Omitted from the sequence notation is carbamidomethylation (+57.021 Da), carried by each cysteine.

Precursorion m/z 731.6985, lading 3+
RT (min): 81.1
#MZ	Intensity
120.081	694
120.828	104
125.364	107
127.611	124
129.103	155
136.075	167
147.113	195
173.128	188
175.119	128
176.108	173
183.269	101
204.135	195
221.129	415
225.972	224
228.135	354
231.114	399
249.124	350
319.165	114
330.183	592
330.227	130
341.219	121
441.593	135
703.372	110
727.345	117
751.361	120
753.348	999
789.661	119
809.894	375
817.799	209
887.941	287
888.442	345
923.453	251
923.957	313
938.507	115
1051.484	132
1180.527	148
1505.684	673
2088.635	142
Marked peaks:
y(1) +K 147.113
y(2) +G 204.135
y(3) +D 319.165
y(7) 751.361
y(9) +HY 1051.484
y(10) +E 1180.527
y(13) +PDI 1505.684
y(13)^2 753.348
y(14)^2 +L 809.894
y(16)^2 +GV 887.941
y(17)^2 +A 923.453
b(2) +FT 249.124
y(1)-H2O 129.103
b(2)-H2O 231.114
b(3)-H2O 330.183
a(2) 221.129
internal VAG 228.135
internal AGVL 341.219
immonium F 120.081
immonium Y 136.075
y(16)^2 iso1 888.442
y(17)^2 iso1 923.957
Candidate: FTVAGVLPDIEHYFGIDDGK (confidence 0.99)
Modified residues: none | Formula: C102H149N23O31 | Precursor error: -2.4 ppm | Backbone bonds with an ion: 11 of 19 | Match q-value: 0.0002 | Residues the ladder does not order: F1-T2, G5-V6, P8-I10, H12-Y13, F14-D17

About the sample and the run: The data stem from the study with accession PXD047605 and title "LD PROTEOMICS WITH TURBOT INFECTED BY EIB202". Sample source (organism): Scophthalmus maximus. Sample details: material: liver lipid droplets; time: 48 hours post-injection; treatment: PBS injection (control). The sample was digested using trypsin. Spectra were recorded on Q Exactive HF using HCD fragmentation.